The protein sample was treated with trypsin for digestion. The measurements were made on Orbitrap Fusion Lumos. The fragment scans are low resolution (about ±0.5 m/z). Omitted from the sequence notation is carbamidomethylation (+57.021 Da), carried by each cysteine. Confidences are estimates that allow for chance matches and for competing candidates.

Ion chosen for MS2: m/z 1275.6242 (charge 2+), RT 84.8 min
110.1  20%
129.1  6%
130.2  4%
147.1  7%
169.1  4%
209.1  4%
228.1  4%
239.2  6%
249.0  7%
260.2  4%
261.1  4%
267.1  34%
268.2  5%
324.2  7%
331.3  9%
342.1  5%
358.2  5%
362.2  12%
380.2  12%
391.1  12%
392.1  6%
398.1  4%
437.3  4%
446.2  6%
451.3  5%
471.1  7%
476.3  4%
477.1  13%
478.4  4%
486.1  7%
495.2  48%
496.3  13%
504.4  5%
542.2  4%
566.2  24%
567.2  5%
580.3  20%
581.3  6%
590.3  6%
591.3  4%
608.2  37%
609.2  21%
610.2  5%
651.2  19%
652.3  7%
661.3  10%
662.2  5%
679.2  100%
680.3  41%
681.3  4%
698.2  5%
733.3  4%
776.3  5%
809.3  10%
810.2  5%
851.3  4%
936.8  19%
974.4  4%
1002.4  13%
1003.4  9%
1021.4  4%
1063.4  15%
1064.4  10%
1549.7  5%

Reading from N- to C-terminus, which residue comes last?
Lysine, K.

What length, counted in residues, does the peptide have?
Residue count: 22.

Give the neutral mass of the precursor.
(m/z − 1.00728) × 2 = 2549.234 Da.

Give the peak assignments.
129.1 y1-H2O; 147.1 y1; 239.2 a2; 249.0 b2-H2O; 260.2 y2; 267.1 b2; 331.3 y3; 362.2 b3-H2O; 380.2 b3; 446.2 y4; 477.1 b4-H2O; 495.2 b4; 496.3 b4 iso1; 580.3 a5; 590.3 b5-H2O; 608.2 b5; 651.2 a6; 661.3 b6-H2O; 679.2 b6; 680.3 b6 iso1; 776.3 b7; 851.3 y7; 936.8 y16²⁺; 974.4 a9; 1002.4 b9; 1003.4 b9 iso1; 1063.4 y9; 1064.4 y9 iso1

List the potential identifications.
HELDIAPPEPPYQPDEIYDALK, secure, 99%

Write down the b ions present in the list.
b2, b3, b4, b5, b6, b7 and b9.

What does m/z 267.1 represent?
m/z 267.1, ion b2, the first 2 residues (HE), charge 1+.

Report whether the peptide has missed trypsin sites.
There are none.